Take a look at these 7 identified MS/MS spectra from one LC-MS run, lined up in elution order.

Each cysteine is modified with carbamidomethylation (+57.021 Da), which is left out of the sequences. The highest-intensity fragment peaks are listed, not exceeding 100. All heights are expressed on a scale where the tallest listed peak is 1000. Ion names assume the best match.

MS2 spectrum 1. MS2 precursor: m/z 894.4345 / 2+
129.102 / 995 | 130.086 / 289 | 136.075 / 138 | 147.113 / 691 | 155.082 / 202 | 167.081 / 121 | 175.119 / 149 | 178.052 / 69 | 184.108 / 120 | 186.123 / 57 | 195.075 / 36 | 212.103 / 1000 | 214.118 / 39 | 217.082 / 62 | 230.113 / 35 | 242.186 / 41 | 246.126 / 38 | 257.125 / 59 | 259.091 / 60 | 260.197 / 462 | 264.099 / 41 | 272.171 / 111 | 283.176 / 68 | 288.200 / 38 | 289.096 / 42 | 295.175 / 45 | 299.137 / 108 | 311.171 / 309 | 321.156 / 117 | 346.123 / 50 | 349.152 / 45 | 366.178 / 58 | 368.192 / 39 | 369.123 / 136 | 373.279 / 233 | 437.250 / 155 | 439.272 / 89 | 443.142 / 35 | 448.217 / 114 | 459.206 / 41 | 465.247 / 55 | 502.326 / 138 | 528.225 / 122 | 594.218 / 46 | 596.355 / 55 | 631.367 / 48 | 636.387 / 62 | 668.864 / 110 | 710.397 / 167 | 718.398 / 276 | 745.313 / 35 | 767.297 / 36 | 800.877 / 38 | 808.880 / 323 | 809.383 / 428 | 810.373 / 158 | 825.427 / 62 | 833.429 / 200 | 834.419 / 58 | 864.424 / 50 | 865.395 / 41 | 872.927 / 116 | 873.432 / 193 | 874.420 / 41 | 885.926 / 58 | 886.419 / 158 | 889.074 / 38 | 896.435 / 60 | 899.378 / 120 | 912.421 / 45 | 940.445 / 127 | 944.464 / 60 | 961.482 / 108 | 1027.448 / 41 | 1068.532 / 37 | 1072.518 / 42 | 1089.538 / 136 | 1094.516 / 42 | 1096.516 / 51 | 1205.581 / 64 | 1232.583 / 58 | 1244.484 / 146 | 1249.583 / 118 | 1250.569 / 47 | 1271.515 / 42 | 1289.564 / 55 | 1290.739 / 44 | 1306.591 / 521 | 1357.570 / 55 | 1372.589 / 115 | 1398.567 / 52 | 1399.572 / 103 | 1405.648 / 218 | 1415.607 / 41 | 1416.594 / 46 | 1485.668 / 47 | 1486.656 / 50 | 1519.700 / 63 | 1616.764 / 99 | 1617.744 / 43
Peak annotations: 129.102: y1-H2O, 147.113: y1, 1306.591: y11, 260.197: y2, 809.383: b7-H2O, 808.880: y14^2, 311.171: int. PNV, 130.086: y1-NH3, 718.398: y6, 373.279: y3, 1405.648: y12, 833.429: y7, 502.326: y4, 1089.538: y9, 528.225: int. PNVGC, 1249.583: y10, 961.482: y8, 1616.764: y14, 1519.700: y13, 944.464: y8-NH3, 885.926: parent-NH3^2, 366.178: b3-NH3, 465.247: b4-NH3, 1289.564: y11-NH3, 1398.567: b12-NH3, 346.123: int. SEE, 631.367: y5, 1072.518: y9-NH3, 459.206: int. SEEL, 242.186: y2-H2O, 1415.607: b12, 368.192: int. PNVG
Rank 1: (carb)-KPNVGCQQDSEELLK (very strong)
Error: +1.4 ppm

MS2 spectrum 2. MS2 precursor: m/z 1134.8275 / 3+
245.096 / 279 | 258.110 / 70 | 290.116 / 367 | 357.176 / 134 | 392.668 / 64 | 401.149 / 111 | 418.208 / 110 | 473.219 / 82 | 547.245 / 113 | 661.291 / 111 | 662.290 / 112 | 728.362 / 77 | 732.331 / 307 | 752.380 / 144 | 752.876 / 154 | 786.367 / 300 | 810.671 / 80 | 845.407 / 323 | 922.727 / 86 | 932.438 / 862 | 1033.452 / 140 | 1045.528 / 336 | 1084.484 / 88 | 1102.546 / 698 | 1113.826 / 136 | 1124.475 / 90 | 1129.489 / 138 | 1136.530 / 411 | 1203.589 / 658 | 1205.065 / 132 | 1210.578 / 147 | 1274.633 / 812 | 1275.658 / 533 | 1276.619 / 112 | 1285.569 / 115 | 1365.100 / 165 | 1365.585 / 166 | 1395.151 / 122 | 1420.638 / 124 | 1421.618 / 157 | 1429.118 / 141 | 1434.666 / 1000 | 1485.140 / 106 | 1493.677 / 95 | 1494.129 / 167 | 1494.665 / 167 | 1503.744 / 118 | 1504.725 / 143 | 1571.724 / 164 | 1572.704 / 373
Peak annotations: 1434.666: y13, 932.438: y8, 1274.633: y12, 1102.546: y10, 1203.589: y11, 290.116: b2, 1045.528: y9, 845.407: y7, 732.331: y6, 786.367: y14^2, 1571.724: y14, 357.176: int. VQE, 547.245: y4, 661.291: y5, 401.149: b3-NH3, 418.208: y3, 258.110: int. QE
Rank 1: (carb)-M(ox)VQEQCCHSQLEELHCATGISLANEQDR (strong)
Error: +3.3 ppm

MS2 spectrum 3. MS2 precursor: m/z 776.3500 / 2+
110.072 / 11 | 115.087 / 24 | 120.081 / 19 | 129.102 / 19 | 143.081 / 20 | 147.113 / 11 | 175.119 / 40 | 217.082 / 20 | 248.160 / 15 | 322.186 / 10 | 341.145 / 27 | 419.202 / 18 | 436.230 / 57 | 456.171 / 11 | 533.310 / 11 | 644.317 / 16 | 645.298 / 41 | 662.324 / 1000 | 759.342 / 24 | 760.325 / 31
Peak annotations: 341.145: b3-H2O, 115.087: a1, 143.081: b1, 129.102: y1-H2O, 248.160: y2, 147.113: y1, 533.310: y4
Rank 1: (carb)-VSEADSSNADWVTK (strong)
Error: +0.4 ppm

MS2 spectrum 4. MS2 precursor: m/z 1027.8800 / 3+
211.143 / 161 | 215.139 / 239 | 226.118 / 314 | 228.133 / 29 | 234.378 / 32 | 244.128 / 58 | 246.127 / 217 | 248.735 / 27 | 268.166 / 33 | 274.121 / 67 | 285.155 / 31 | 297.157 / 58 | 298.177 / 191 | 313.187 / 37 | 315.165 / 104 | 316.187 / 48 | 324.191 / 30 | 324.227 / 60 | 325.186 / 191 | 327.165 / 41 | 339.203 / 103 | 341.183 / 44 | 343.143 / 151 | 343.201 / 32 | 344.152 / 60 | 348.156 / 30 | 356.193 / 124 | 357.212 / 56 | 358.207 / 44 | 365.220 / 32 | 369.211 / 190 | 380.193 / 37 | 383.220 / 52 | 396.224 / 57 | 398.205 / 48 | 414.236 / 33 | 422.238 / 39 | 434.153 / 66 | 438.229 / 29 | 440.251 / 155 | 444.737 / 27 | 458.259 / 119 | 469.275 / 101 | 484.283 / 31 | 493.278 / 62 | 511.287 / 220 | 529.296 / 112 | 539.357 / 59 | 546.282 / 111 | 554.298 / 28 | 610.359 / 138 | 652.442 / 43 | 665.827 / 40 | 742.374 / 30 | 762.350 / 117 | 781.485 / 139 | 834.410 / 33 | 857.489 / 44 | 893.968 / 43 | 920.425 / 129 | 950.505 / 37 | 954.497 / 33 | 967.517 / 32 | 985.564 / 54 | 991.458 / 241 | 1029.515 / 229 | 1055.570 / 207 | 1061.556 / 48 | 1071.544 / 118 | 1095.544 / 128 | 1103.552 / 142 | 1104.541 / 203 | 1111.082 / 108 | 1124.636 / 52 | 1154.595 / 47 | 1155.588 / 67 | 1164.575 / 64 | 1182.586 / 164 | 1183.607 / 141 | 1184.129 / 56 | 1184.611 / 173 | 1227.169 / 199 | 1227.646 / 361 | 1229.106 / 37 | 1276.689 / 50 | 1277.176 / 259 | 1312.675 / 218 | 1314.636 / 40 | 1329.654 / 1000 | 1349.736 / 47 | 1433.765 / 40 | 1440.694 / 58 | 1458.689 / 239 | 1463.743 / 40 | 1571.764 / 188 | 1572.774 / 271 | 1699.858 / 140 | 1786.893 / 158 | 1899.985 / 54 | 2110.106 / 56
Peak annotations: 1329.654: y12, 1227.646: y23^2, 226.118: int. PQ, 1572.774: y14 isotope, 1277.176: y24^2, 991.458: y9, 1458.689: y13, 215.139: b2, 511.287: b6-H2O, 1312.675: y25^2, 1055.570: y19^2, 1104.541: y10, 298.177: b3-H2O, 369.211: b4-H2O, 1571.764: y14, 211.143: int. PI, 1786.893: y16, 440.251: b5-H2O, 1699.858: y15, 610.359: b7-H2O, 920.425: y8, 458.259: b5, 762.350: y6, 529.296: b6, 546.282: y4, 1111.082: y20-H2O^2, 315.165: int. TAAA, 339.203: int. PQI, 1155.588: y21^2, 324.227: int. PIL, 539.357: int. PILSK, 1440.694: y13-H2O, 244.128: int. TAA, 357.212: int. LTAA, 2110.106: y19, 1184.129: y22^2, 1899.985: y17, 383.220: y3, 316.187: b3, 893.968: y16^2, 652.442: int. PILSKL, 313.187: int. QIA, 950.505: y17^2, 954.497: b11-H2O
Rank 1: TLTAAAVSGAQ(deam)PILSKLEPQIASASEYAHR (very strong)
Error: +1.3 ppm

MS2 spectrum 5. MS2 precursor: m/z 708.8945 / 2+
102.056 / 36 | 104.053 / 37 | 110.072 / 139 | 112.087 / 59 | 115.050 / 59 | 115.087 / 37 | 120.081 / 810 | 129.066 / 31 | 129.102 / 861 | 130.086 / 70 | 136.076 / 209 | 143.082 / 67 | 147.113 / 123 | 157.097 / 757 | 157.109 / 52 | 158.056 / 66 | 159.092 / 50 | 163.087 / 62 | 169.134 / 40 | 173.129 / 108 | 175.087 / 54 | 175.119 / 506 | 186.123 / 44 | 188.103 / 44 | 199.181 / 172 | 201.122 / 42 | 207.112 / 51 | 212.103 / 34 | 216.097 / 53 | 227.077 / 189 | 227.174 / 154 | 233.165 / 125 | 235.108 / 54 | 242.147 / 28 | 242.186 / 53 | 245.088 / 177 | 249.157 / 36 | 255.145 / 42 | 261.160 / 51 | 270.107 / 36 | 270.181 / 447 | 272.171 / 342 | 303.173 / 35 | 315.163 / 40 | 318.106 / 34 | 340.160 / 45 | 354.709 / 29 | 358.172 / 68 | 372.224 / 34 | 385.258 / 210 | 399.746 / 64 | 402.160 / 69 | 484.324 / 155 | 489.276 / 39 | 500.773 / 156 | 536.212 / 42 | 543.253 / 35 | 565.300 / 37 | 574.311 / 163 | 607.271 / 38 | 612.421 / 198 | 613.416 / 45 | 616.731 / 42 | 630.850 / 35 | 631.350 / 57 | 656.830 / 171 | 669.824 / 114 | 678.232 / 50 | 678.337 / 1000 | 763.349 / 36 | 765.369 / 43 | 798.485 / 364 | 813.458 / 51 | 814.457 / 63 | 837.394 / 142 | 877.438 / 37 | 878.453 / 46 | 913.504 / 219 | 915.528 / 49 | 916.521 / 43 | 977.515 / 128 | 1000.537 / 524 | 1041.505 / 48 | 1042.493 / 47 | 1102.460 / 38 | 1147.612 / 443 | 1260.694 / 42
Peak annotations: 129.102: a1, 120.081: immonium F, 157.097: b1, 1000.537: y9, 175.119: y1, 270.181: b2, 1147.612: y10, 798.485: y7, 272.171: y2, 913.504: y8, 385.258: y3, 612.421: y5, 574.311: y10^2, 500.773: y9^2, 484.324: y4, 233.165: int. LF-CO, 399.746: y7^2, 112.087: immonium R-NH3, 235.108: int. FS, 242.186: a2, 157.109: y1-H2O, 207.112: int. FS-CO, 261.160: int. LF, 1260.694: y11, 255.145: y2-NH3, 565.300: y10-H2O^2, 102.056: immonium E, 630.850: y11^2
Rank 1: (carb)-LLFSDGEKVIPR (very strong)
Error: -2.0 ppm

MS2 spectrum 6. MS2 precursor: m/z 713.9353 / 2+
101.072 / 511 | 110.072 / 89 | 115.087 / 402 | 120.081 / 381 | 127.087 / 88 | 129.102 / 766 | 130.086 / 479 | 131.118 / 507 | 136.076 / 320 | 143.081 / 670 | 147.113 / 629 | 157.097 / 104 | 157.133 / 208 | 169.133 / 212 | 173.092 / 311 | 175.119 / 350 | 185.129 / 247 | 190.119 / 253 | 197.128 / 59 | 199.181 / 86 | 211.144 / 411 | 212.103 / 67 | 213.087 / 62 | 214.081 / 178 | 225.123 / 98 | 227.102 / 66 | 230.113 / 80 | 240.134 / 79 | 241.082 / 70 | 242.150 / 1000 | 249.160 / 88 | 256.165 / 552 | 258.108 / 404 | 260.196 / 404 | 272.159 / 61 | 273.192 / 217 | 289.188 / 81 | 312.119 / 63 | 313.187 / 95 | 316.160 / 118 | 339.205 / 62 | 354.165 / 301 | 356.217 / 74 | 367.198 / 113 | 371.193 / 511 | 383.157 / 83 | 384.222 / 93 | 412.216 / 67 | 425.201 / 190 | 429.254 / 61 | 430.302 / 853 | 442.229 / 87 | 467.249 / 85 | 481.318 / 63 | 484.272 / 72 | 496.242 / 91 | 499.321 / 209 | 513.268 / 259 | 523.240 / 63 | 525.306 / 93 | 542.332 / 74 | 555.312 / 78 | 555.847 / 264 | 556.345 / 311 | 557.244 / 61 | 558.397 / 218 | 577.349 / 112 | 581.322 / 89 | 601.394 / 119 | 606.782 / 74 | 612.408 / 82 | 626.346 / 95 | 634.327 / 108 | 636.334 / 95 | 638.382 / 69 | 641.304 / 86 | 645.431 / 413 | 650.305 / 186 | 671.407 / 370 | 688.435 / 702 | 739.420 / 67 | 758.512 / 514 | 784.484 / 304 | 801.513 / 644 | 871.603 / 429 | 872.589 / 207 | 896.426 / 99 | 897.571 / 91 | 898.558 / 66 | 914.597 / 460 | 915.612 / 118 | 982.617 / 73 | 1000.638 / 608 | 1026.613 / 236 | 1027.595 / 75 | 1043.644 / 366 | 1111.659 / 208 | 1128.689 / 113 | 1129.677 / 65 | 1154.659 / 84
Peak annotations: 430.302: y4, 129.102: y1-H2O, 688.435: y6, 143.081: b2, 801.513: y7, 147.113: y1, 256.165: b3, 101.072: immonium Q, 371.193: int. LQE, 130.086: y1-NH3, 914.597: y8, 260.196: y2, 115.087: a2, 671.407: y6-NH3, 1043.644: y9, 784.484: y7-NH3, 513.268: b5, 1026.613: y9-NH3, 601.394: y5, 316.160: int. SK(carb)G, 367.198: b4-NH3, 577.349: y10-H2O^2, 313.187: int. ALQ, 626.346: b6, 384.222: b4, 496.242: b5-NH3, 897.571: y8-NH3, 442.229: int. ALQE, 1154.659: y10-NH3, 356.217: int. ELL, 484.272: int. LQEL, 739.420: b7
Rank 1: AALQELLSK(carb)GLIK (very strong)
Error: +0.4 ppm

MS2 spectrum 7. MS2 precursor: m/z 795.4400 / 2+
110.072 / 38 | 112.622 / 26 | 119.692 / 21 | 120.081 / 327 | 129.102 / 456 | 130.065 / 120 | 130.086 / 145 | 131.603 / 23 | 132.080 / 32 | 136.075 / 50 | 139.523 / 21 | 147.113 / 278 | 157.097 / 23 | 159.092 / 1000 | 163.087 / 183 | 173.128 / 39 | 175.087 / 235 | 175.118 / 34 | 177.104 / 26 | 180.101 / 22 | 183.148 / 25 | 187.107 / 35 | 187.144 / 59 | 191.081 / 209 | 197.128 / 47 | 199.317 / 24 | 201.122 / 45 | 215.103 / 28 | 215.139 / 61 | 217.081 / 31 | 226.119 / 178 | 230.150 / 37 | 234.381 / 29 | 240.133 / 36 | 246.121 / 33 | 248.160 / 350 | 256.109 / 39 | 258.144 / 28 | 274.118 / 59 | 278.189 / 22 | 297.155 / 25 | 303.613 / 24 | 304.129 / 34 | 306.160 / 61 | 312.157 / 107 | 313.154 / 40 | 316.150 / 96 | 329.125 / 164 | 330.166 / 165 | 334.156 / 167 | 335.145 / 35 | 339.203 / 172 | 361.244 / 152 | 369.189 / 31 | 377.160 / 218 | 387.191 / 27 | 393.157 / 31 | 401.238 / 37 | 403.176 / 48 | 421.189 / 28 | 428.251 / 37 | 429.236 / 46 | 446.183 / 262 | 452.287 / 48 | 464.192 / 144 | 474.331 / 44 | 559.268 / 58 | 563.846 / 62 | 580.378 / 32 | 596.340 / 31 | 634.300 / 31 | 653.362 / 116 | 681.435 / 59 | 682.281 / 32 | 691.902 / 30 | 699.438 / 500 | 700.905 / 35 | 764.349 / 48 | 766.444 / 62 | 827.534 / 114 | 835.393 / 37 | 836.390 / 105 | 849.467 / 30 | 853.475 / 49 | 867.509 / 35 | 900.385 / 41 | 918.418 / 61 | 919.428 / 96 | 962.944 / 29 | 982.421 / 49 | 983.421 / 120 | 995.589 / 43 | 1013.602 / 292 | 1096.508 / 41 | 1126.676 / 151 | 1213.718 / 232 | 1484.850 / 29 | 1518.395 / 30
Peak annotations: 159.092: immonium W, 699.438: y6, 129.102: y1-H2O, 248.160: y2, 120.081: immonium F, 1013.602: y9, 147.113: y1, 446.183: b3-H2O, 1213.718: y11, 377.160: b2, 191.081: b1, 163.087: a1, 226.119: int. PQ, 339.203: int. PQI, 361.244: y3, 1126.676: y10, 130.086: y1-NH3, 464.192: b3, 827.534: y7, 563.846: y10^2, 215.139: int. LT, 681.435: y6-H2O, 187.144: int. LT-CO, 274.118: int. WS, 559.268: b4-H2O, 452.287: int. PQIL, 197.128: int. LT-H2O, 201.122: int. SL, 474.331: y4, 995.589: y9-H2O, 256.109: int. WS-H2O, 173.128: int. SL-CO, 230.150: y2-H2O, 428.251: int. LGEK, 240.133: int. EK-H2O, 246.121: int. WS-CO, 634.300: b5, 258.144: int. EK
Rank 1: (carb)-FWSLGEKPQILTK (very strong)
Error: +2.6 ppm

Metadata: The specimen is from Homo sapiens. Sample details: material: lung tissue; clinical group: lung squamous cell carcinoma tumor; method: label-free LC-MS/MS, Q Exactive, basic reversed-phase fractionation; fraction: bRPLC fraction 01. For digestion, trypsin was used. The data were collected using HCD fragmentation.